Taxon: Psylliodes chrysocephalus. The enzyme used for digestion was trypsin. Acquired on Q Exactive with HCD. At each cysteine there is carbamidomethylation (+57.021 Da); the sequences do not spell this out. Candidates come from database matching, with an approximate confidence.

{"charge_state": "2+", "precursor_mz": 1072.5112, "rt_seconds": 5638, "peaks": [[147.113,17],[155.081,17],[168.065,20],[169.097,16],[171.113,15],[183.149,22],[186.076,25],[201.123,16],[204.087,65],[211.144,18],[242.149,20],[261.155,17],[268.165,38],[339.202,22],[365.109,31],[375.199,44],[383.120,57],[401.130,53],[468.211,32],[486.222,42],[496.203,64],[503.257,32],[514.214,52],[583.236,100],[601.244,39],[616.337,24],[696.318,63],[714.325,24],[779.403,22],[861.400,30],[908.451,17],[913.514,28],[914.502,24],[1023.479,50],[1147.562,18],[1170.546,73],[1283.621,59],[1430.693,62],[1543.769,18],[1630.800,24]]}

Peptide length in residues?
Peptide length = 18 residues.

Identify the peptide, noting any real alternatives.
[-17.0265]-QDSSLSLFLFDEYLQNNK
Estimated probability: 99%

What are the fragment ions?
* 147.113 = y1
* 201.123 = internal SL
* 242.149 = internal LQ
* 261.155 = y2
* 375.199 = y3
* 383.120 = b4-H2O
* 401.130 = b4
* 486.222 = y4-NH3
* 496.203 = b5-H2O
* 503.257 = y4
* 514.214 = b5
* 583.236 = b6-H2O
* 601.244 = b6
* 616.337 = y5
* 696.318 = b7-H2O
* 714.325 = b7
* 779.403 = y6
* 861.400 = b8
* 908.451 = y7
* 1023.479 = y8
* 1170.546 = y9
* 1283.621 = y10
* 1430.693 = y11
* 1543.769 = y12
* 1630.800 = y13

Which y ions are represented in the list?
y1, y2, y3, y4, y5, y6, y7, y8, y9, y10, y11, y12 and y13.